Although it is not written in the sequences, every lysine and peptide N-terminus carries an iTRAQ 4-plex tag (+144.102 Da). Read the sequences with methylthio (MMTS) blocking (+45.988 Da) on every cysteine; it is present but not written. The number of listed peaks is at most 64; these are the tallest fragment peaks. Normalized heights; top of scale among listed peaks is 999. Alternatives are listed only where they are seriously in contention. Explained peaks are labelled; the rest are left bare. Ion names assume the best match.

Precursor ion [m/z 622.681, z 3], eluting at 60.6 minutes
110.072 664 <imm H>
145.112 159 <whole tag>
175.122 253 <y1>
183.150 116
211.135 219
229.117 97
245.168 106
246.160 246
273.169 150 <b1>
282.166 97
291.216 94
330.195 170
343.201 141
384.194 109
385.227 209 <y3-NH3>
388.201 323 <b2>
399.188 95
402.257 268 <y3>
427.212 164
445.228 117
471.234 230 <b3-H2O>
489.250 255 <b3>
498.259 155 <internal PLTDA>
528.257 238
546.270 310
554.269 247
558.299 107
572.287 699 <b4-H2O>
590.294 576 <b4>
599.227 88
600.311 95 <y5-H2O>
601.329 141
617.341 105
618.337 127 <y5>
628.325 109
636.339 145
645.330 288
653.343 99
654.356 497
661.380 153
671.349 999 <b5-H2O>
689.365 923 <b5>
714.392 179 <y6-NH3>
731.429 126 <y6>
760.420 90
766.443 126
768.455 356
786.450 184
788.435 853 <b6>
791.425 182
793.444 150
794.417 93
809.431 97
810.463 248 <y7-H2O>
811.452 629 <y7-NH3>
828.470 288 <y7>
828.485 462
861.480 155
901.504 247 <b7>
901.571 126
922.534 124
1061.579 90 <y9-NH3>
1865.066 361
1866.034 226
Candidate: QDTTVVIHPLTDARR - secure
Modifications: only the fixed ones | Elemental formula: C77[13C]3H136N25[15N]O25 | Monoisotopic mass: 1865.0241 Da | Share of listed intensity explained: 55% | Cleavages seen: 12 of 14 | Precursor neutral mass: 1865.021 Da

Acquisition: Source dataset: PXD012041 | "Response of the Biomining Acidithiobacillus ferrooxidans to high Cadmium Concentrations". The sample was taken from Acidithiobacillus ferrooxidans ATCC 53993. Sample details: strain: ATCC 53993; material: cells; itraq mix: control (114), adapted to 100 mM CdSO4 (115), 60 min shock in 75 mM CdSO4 (116). Digestion: trypsin. For these measurements the instrument was TripleTOF 5600.